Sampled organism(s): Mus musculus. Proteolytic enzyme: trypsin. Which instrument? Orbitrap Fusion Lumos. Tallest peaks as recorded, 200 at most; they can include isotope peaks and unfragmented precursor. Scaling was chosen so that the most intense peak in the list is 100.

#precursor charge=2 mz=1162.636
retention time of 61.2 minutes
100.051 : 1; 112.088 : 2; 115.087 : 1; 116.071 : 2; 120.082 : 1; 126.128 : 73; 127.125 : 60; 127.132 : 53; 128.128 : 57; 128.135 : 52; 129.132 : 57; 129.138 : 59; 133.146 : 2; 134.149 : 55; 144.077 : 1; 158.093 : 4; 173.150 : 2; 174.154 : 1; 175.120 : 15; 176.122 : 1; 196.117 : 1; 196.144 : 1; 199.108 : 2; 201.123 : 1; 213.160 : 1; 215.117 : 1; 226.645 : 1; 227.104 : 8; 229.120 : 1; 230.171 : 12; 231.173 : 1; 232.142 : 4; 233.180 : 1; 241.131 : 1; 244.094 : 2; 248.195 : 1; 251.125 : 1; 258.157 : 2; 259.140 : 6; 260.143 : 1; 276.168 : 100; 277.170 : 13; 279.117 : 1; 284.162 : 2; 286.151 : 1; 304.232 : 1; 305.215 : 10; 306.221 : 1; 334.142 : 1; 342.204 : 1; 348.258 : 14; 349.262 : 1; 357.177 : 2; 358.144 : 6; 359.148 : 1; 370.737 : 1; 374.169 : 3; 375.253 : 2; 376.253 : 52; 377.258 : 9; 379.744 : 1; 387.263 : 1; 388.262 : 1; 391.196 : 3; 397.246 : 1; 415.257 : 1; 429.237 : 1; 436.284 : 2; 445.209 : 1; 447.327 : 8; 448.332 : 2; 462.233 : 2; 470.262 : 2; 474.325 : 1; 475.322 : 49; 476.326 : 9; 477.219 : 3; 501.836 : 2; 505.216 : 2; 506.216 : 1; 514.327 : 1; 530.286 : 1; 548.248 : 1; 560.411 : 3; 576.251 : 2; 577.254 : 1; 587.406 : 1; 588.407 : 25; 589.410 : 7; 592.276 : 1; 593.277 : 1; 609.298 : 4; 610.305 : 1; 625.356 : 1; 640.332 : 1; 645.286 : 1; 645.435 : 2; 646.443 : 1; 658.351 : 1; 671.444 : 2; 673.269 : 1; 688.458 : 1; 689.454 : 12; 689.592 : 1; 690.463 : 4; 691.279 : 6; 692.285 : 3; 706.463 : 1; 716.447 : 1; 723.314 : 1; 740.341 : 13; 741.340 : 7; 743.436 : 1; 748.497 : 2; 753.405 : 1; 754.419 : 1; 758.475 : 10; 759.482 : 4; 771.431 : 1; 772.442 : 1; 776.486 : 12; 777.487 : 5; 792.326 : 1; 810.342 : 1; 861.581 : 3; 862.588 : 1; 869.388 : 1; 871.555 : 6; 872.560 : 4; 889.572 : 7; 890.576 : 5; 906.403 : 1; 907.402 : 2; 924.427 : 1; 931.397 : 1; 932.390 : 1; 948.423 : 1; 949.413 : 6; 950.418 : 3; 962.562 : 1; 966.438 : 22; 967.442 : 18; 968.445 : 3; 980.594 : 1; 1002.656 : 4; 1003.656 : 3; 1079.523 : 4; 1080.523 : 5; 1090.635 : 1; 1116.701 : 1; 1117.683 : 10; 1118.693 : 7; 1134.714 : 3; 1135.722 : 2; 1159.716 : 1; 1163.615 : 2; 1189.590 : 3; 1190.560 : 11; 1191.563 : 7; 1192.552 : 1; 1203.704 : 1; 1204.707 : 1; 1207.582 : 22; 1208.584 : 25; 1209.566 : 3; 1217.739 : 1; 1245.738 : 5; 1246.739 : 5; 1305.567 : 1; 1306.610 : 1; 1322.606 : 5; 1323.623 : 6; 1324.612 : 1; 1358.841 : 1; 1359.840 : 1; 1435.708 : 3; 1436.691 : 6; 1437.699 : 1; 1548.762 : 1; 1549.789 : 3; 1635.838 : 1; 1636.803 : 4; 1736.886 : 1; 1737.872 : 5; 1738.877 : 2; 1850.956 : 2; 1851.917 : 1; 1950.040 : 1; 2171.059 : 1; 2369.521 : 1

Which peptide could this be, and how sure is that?
(+304.21)-AVITSLLDQIPEMFADTR - 99%

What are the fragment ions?
112.088 = imm. R-NH3; 120.082 = imm. F; 126.128 = tag reporter; 127.125 = tag reporter; 127.132 = tag reporter; 128.128 = tag reporter; 128.135 = tag reporter; 129.132 = tag reporter; 129.138 = tag reporter; 133.146 = tag reporter; 134.149 = tag reporter; 158.093 = y1-NH3; 175.120 = y1; 176.122 = y1 M+1; 199.108 = int PE-CO; 201.123 = int SL; 213.160 = int VI; 227.104 = int PE; 229.120 = int LD; 244.094 = int DQ; 258.157 = y2-H2O; 259.140 = y2-NH3; 260.143 = y2-NH3 M+1; 276.168 = y2; 277.170 = y2 M+1; 279.117 = int MF; 305.215 = intact tag; 306.221 = intact tag M+1; 334.142 = int FAD; 342.204 = int LLD; 348.258 = a1; 349.262 = a1 M+1; 357.177 = int LDQ; 358.144 = int PEM; 359.148 = int PEM M+1; 374.169 = y3-NH3; 376.253 = b1; 377.258 = b1 M+1; 391.196 = y3; 415.257 = int ITSL; 429.237 = int SLLD; 445.209 = y4-NH3; 447.327 = a2; 448.332 = a2 M+1; 462.233 = y4; 470.262 = int LLDQ; 475.322 = b2; 476.326 = b2 M+1; 505.216 = int PEMF; 506.216 = int PEMF M+1; 560.411 = a3; 576.251 = int PEMFA; 577.254 = int PEMFA M+1; 588.407 = b3; 589.410 = b3 M+1; 592.276 = y5-NH3; 609.298 = y5; 610.305 = y5 M+1; 671.444 = b4-H2O; 689.454 = b4; 690.463 = b4 M+1; 691.279 = int PEMFAD; 692.285 = int PEMFAD M+1; 723.314 = y6-NH3; 740.341 = y6; 741.340 = y6 M+1; 758.475 = b5-H2O; 759.482 = b5-H2O M+1; 776.486 = b5; 777.487 = b5 M+1; 861.581 = a6; 862.588 = a6 M+1; 869.388 = y7; 871.555 = b6-H2O; 872.560 = b6-H2O M+1; 889.572 = b6; 890.576 = b6 M+1; 948.423 = y8-H2O; 949.413 = y8-NH3; 950.418 = y8-NH3 M+1; 966.438 = y8; 967.442 = y8 M+1; 968.445 = y8 M+2; 1002.656 = b7; 1003.656 = b7 M+1; 1079.523 = y9; 1080.523 = y9 M+1; 1117.683 = b8; 1118.693 = b8 M+1; 1190.560 = y10-NH3; 1191.563 = y10-NH3 M+1; 1207.582 = y10; 1208.584 = y10 M+1; 1245.738 = b9; 1246.739 = b9 M+1; 1322.606 = y11

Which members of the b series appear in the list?
b1, b2, b3, b4, b5, b6, b7, b8 and b9.

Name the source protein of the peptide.
SEC24 homolog C, COPII coat complex component (Sec24c, G3X972), residues 598 to 615.

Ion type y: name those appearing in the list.
y1, y2, y3, y4, y5, y6, y7, y8, y9, y10 and y11.